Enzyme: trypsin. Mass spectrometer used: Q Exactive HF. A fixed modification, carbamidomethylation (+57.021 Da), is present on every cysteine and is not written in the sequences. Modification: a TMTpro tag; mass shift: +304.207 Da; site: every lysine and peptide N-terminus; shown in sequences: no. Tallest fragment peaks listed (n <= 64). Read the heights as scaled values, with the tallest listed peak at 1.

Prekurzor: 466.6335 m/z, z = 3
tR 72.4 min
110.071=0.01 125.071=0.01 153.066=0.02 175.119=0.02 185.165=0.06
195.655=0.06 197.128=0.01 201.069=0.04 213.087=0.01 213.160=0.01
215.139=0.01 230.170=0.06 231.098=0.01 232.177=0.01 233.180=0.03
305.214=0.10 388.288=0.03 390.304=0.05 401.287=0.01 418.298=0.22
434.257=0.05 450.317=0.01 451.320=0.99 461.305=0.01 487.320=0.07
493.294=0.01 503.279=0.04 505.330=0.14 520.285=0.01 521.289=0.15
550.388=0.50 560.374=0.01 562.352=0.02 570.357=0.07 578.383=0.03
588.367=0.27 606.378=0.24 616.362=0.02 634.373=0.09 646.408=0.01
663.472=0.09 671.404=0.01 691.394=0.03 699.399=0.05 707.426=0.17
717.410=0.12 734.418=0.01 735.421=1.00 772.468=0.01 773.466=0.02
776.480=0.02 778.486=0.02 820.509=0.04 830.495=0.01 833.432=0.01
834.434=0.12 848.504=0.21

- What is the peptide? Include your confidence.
  ISTELVK [98%]

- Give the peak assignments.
  185.165 = LV-CO internal, 213.087 = TE-H2O internal, 213.160 = LV internal, 231.098 = TE internal, 305.214 = whole tag, 390.304 = a1, 418.298 = b1, 451.320 = y1, 487.320 = b2-H2O, 505.330 = b2, 550.388 = y2, 578.383 = a3, 588.367 = b3-H2O, 606.378 = b3, 663.472 = y3, 707.426 = a4, 717.410 = b4-H2O, 735.421 = b4, 820.509 = a5, 830.495 = b5-H2O, 848.504 = b5

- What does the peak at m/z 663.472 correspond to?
  m/z 663.472 is identified as y3, representing the last 3 residues (LVK), charge 1+.

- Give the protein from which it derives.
  Glutathione S-transferase kappa 1 (Gstk1, P24473), residues 159 to 165.

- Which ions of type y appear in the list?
  y1, y2 and y3.